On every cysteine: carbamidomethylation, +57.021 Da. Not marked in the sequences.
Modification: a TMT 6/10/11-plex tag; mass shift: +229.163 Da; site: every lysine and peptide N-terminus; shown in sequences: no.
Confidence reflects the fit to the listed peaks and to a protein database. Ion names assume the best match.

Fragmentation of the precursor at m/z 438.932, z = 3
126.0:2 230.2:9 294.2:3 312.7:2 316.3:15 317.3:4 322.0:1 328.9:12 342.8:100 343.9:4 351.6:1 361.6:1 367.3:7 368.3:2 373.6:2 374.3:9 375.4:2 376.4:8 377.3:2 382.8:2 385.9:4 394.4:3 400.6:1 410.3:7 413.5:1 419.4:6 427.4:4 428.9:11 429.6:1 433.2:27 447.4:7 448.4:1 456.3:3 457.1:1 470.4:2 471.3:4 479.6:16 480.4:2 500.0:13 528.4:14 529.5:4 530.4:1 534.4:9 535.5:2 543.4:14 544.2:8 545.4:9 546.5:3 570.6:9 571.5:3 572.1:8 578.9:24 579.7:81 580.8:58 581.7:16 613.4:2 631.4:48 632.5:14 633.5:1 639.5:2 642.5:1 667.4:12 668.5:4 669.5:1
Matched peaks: y(1) at 376.4, y(2) at 447.4, y(3) at 534.4, y(4) at 631.4, y(4)^2 at 316.3, y(5)^2 at 394.4, y(8)^2 at 500.0, b(2) at 374.3, b(4) at 528.4, b(5)^2 at 342.8, b(8)^2 at 470.4, b(5)-17 at 667.4, p-18^3 at 433.2, b(2) iso1 at 375.4, y(1) iso1 at 377.3, y(2) iso1 at 448.4, b(4) iso1 at 529.5, y(3) iso1 at 535.5, y(4) iso1 at 632.5, b(5)-17 iso1 at 668.5
Peptide call: SGPGRPSAK, probability 0.99
Molecular formula: C51[13C]8H101N15[15N]2O16 | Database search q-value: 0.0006 | Source protein: High mobility group protein B2 (HMGB2, A0A671UQI4) | Protein's organism: Sparus aurata | Measured neutral mass: 1313.774 Da | Order not fixed by the main ion series: P3-G4

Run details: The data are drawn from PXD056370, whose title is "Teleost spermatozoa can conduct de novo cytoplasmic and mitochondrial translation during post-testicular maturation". The analysed material came from Sparus aurata. For digestion, trypsin was used. For these spectra the fragmentation method was CID. Fragment m/z values are accurate only to about 0.5.